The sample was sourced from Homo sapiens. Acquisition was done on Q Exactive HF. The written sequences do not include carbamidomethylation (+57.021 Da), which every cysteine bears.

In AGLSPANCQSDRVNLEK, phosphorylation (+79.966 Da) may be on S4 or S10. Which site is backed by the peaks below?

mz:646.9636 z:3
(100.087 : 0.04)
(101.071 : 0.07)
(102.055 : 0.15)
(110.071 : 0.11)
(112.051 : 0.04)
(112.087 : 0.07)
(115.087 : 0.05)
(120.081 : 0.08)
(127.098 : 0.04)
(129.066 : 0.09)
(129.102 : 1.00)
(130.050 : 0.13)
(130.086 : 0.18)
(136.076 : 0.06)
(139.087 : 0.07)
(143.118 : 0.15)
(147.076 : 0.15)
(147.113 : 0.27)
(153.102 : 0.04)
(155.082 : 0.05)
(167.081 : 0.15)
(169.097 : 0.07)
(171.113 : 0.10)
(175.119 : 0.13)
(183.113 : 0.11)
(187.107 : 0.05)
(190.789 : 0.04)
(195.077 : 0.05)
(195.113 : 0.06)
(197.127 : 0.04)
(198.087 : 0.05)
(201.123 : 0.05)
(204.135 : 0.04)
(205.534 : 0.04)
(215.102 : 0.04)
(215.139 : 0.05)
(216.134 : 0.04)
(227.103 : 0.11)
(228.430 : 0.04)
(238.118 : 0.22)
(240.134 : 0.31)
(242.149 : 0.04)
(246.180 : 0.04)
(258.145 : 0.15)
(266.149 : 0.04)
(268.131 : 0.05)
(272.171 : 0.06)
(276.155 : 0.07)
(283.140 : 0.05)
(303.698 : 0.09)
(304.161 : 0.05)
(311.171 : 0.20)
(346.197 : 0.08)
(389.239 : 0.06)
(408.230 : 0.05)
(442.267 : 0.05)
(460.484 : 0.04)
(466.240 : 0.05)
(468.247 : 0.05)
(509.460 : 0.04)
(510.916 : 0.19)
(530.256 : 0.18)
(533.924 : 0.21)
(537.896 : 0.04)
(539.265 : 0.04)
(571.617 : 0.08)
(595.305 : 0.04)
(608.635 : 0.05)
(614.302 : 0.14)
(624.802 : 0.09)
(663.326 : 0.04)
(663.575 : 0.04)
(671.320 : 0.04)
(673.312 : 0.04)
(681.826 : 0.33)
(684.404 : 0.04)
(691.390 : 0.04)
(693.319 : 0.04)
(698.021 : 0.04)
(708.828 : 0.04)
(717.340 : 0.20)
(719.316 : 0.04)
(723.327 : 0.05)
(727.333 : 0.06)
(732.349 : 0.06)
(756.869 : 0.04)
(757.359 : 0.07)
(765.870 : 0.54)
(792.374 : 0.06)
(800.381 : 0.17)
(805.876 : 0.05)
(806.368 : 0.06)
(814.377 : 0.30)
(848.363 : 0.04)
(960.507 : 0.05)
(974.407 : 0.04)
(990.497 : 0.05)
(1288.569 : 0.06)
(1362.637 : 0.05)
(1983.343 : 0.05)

S4 accounts for y(11)++ at 681.826, y(12)++ at 717.340 and y(13)++ at 765.870, which S10 cannot do. Position of the modification: S4. Written out: AGLS(ph)PANCQSDRVNLEK.

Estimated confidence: 0.99
Identified fragments: y(1)-H2O (129.102) | y(13)++ (765.870) | y(11)++ (681.826) | y(1) (147.113) | y(12)++ (717.340) | b(4)-H3PO4 (311.171) | y(1)-NH3 (130.086) | y(14)-H3PO4++ (800.381) | immonium E (102.055) | y(2)-H2O (258.145) | parent-H3PO4+++ (614.302) | y(10)++ (624.802) | b(2) (129.066) | y(2) (276.155) | immonium R-NH3 (112.087) | y(13)-NH3++ (757.359) | a(2) (101.071) | y(3) (389.239) | y(8) (960.507) | y(11) (1362.637) | internal PAN (283.140) | b(3) (242.149) | y(11)-NH3++ (673.312) | y(13)-H2O++ (756.869) | y(12)-NH3++ (708.828)